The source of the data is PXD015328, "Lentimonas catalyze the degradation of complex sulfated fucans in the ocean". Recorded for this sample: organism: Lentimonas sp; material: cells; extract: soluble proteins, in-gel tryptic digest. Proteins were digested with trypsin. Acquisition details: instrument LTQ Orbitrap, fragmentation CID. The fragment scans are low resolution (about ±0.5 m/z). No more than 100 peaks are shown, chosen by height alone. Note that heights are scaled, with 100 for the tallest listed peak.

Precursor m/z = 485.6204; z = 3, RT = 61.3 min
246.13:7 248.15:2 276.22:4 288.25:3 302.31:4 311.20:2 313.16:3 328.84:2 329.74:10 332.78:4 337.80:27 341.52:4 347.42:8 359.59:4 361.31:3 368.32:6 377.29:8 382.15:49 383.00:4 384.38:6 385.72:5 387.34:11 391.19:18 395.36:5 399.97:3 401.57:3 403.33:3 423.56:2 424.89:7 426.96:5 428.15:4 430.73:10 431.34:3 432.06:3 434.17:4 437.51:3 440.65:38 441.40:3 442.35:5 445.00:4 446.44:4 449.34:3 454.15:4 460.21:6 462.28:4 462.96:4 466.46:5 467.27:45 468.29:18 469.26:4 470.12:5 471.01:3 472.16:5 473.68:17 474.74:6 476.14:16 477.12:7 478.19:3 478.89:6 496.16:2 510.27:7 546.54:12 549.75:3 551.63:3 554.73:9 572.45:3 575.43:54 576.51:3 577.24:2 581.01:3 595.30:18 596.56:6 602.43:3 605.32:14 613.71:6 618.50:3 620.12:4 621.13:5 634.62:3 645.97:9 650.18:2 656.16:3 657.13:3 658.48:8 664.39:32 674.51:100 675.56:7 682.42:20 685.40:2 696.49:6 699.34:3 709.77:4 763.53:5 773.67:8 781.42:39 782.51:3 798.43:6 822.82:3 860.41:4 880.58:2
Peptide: VPTPTVSVVDLTVK
Conf.: confident
PTMs: none
Elemental formula: C66H115N15O21
Error: +0.1 ppm
Share of listed intensity explained: 50%
Backbone bonds with an ion: 7 of 13
Peak identities:
674.51	y6
575.43	y5
382.15	b8-18^2
781.42	b8
440.65	b9^2
337.80	y6^2
682.42	b7
391.19	b8^2
595.30	b6
605.32	b12^2
387.34	y7^2
430.73	y8^2
645.97	b13-18^2
554.73	b11^2
773.67	y7
675.56	y6 isotope
395.36	b4
576.51	y5 isotope
782.51	b8 isotope
880.58	b9